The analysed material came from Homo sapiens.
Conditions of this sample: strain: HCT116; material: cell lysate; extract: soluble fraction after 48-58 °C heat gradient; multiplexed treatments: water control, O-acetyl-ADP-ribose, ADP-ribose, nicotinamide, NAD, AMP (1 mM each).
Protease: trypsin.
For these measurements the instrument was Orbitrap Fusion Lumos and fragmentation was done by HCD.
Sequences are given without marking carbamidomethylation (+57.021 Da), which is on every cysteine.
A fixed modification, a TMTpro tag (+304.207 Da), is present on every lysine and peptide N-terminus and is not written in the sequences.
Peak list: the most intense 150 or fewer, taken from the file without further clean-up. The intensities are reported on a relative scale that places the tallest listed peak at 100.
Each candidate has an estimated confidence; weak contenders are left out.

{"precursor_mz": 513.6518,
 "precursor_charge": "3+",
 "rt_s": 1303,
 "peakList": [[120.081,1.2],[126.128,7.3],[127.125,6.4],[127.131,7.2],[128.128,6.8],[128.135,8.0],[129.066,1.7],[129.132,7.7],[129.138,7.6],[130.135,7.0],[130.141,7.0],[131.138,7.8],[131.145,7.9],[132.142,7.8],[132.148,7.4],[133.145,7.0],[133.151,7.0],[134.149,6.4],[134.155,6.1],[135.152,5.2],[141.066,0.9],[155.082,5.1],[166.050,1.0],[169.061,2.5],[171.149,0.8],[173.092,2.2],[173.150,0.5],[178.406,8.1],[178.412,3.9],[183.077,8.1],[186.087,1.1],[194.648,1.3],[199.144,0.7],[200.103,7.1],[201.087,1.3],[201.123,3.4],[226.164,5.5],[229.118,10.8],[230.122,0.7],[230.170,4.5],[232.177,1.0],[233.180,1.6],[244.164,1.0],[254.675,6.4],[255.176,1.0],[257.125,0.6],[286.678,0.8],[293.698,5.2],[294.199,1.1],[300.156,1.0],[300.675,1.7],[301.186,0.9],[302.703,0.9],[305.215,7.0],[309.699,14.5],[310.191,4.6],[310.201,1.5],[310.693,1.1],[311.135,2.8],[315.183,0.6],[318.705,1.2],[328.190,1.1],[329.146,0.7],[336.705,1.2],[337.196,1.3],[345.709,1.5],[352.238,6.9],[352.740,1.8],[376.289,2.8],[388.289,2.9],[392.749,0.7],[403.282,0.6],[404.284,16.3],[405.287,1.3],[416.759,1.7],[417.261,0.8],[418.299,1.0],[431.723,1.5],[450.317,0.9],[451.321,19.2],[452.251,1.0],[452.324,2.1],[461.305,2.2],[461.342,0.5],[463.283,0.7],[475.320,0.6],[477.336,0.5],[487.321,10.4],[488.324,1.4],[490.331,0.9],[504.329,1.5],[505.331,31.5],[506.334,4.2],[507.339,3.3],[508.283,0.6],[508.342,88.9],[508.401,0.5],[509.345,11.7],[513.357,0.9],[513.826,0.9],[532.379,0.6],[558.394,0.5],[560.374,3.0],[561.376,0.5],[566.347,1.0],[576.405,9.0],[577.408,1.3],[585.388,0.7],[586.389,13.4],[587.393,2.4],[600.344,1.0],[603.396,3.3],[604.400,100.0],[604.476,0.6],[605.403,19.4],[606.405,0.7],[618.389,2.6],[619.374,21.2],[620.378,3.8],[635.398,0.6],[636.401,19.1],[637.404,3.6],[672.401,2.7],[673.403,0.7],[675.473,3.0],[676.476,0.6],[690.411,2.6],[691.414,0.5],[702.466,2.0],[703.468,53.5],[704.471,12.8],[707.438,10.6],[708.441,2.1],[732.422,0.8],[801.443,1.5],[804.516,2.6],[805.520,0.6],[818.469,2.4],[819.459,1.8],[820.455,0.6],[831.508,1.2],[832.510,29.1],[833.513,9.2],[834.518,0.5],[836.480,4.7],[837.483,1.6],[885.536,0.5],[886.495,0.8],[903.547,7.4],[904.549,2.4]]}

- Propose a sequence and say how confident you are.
  VTVVEAQGK
Reliability: firm, 99%

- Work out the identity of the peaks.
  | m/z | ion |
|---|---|
| 604.400 | b3 |
| 508.342 | y2 |
| 703.468 | b4 |
| 505.331 | b2 |
| 832.510 | b5 |
| 619.374 | y3-NH3 |
| 605.403 | b3 iso1 |
| 451.321 | y1 |
| 636.401 | y3 |
| 404.284 | b1 |
| 586.389 | b3-H2O |
| 704.471 | b4 iso1 |
| 509.345 | y2 iso1 |
| 229.118 | int. VE |
| 707.438 | y4 |
| 487.321 | b2-H2O |
| 833.513 | b5 iso1 |
| 576.405 | a3 |
| 183.077 | int. EA-H2O |
| 128.135 | reporter |
| 131.145 | reporter |
| 132.142 | reporter |
| 131.138 | reporter |
| 129.132 | reporter |
| 129.138 | reporter |
| 903.547 | b6 |
| 132.148 | reporter |
| 126.128 | reporter |
| 127.131 | reporter |
| 200.103 | int. AQ |
| 305.215 | cleaved tag |
| 130.141 | reporter |
| 133.145 | reporter |
| 130.135 | reporter |
| 133.151 | reporter |
| 128.128 | reporter |
| 127.125 | reporter |
| 254.675 | y2²⁺ |
| 134.149 | reporter |
| 134.155 | reporter |
| 226.164 | y1²⁺ |
| 135.152 | reporter |
| 836.480 | y5 |
| 310.191 | y3-NH3²⁺ |
| 506.334 | b2 iso1 |
| 620.378 | y3-NH3 iso1 |
| 637.404 | y3 iso1 |
| 201.123 | int. TV |
| 675.473 | a4 |
| 376.289 | a1 |
| 311.135 | int. EAQ-H2O |
| 618.389 | y3-H2O |
| 804.516 | a5 |
| 690.411 | y4-NH3 |
| 818.469 | y5-H2O |
| 904.549 | b6 iso1 |
| 587.393 | b3-H2O iso1 |
| 173.092 | int. EA-CO |
| 708.441 | y4 iso1 |
| 452.324 | y1 iso1 |
| 819.459 | y5-NH3 |
| 837.483 | y5 iso1 |
| 345.709 | y4-NH3²⁺ |
| 488.324 | b2-H2O iso1 |
| 405.287 | b1 iso1 |
| 577.408 | a3 iso1 |
| 201.087 | int. EA |
| 318.705 | y3²⁺ |
| 186.087 | int. QG |
| 328.190 | int. VVE |
| 310.693 | y3-NH3²⁺ iso1 |
| 300.156 | int. VEA |
| 255.176 | y2²⁺ iso1 |
| 490.331 | y2-H2O |
| 171.149 | int. VV-CO |
| 230.122 | int. VE iso1 |
| 199.144 | int. VV |
| 606.405 | b3 iso2 |
| 329.146 | int. EAQ |
| 676.476 | a4 iso1 |
| 805.520 | a5 iso1 |
| 257.125 | int. AQG |
| 691.414 | y4-NH3 iso1 |
| 477.336 | a2 |
| 885.536 | b6-H2O |
| 834.518 | b5 iso2 |